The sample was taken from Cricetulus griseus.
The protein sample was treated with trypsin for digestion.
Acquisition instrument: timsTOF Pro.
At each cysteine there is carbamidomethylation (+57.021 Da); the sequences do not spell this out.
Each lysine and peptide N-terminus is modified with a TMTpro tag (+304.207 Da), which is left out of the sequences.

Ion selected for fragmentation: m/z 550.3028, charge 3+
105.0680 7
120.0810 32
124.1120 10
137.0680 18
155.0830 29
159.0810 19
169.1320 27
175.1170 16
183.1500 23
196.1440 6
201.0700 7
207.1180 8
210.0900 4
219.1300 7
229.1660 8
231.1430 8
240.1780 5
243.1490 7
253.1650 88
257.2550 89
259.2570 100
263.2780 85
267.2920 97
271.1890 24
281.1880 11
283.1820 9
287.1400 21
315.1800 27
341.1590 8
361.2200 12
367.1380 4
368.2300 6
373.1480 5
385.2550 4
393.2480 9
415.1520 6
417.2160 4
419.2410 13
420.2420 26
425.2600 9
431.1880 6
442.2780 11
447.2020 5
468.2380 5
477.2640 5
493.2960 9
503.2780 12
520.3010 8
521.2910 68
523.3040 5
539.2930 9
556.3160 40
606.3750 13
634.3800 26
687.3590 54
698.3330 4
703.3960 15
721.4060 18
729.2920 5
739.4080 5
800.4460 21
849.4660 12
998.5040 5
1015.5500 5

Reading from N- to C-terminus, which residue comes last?
R = arginine.

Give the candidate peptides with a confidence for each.
DTLSQLMNGPIR (confidence 99%)

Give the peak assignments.
| m/z | ion |
|---|---|
| 175.1170 | y1 |
| 368.2300 | y3-NH3 |
| 385.2550 | y3 |
| 420.2420 | b1 |
| 442.2780 | y4 |
| 493.2960 | a2 |
| 503.2780 | b2-H2O |
| 521.2910 | b2 |
| 539.2930 | y5-NH3 |
| 556.3160 | y5 |
| 606.3750 | a3 |
| 634.3800 | b3 |
| 687.3590 | y6 |
| 703.3960 | b4-H2O |
| 721.4060 | b4 |
| 800.4460 | y7 |
| 849.4660 | b5 |
| 998.5040 | y9-NH3 |
| 1015.5500 | y9 |

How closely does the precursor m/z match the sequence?
Referenced to the computed m/z of 550.3052, the error is -4.4 ppm.